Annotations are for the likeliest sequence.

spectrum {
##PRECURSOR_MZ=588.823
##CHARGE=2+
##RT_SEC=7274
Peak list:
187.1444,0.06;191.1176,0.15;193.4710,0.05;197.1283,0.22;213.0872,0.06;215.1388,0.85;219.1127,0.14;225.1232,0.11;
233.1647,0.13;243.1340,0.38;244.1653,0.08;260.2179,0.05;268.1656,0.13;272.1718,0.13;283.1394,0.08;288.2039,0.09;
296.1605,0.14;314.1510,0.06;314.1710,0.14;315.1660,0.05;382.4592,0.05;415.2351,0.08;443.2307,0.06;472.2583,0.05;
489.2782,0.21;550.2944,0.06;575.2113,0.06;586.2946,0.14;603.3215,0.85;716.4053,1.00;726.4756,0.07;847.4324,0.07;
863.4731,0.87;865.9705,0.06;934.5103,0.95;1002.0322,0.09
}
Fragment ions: [(288.2039, "y2"), (489.2782, "y4"), (603.3215, "y5"), (716.4053, "y6"), (863.4731, "y7"), (934.5103, "y8"), (243.1340, "b2"), (314.1710, "b3"), (586.2946, "y5-NH3"), (225.1232, "b2-H2O"), (296.1605, "b3-H2O"), (443.2307, "b4-H2O"), (215.1388, "a2"), (191.1176, "AF-CO internal"), (219.1127, "AF internal"), (315.1660, "LNS internal")]
Peptide: ELAFLNSNLR (confidence 99%)
Theoretical neutral mass: 1175.6299 Da | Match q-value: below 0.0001 | Source protein: DNA gyrase subunit B (gyrB, Q8KAA3) | Species: Chlorobaculum tepidum | Precursor neutral mass: 1175.631 Da | Stretches of unproven order: E1-L2, S7-N8, L9-R10

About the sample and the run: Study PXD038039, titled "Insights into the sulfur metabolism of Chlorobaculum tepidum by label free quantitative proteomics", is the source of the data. Sample from Chlorobaculum tepidum TLS. Recorded for this sample: material: whole cell lysate; time: 40 hours post incubation. The proteins underwent trypsin digestion. The method of fragmentation was HCD.